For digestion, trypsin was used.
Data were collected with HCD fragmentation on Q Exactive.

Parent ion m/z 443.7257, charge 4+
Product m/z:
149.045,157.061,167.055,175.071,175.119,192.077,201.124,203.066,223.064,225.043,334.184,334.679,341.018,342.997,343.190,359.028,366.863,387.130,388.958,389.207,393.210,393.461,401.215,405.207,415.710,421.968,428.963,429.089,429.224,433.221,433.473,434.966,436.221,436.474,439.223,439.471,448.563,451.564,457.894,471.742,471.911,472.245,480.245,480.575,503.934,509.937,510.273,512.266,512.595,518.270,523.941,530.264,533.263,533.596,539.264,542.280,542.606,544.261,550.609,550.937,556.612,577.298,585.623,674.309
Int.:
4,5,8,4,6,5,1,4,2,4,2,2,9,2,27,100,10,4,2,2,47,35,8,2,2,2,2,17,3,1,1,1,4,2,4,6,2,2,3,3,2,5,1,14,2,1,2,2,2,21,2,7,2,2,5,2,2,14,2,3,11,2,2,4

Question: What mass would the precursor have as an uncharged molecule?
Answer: 1770.874 Da, i.e. (m/z − 1.00728) × 4.

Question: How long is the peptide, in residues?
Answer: It has 14 residues.

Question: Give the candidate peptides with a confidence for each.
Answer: SDLSRDRQEQRPER, 0.99

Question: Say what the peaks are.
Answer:
m/z 393.210: y12^4
m/z 393.461: y12^4 isotope
m/z 343.190: y5^2
m/z 544.261: b9^2
m/z 366.863: y8^3
m/z 401.215: y3
m/z 175.119: y1
m/z 439.471: precursor-NH3^4
m/z 439.223: precursor-H2O^4
m/z 203.066: b2
m/z 674.309: b6
m/z 175.071: a2
m/z 457.894: b11^3
m/z 471.742: y7^2
m/z 415.710: b7^2
m/z 334.184: y5-H2O^2
m/z 523.941: y12^3
m/z 334.679: y5-NH3^2
m/z 405.207: y9^3
m/z 533.596: b13^3 isotope
m/z 533.263: b13^3
m/z 421.968: y13^4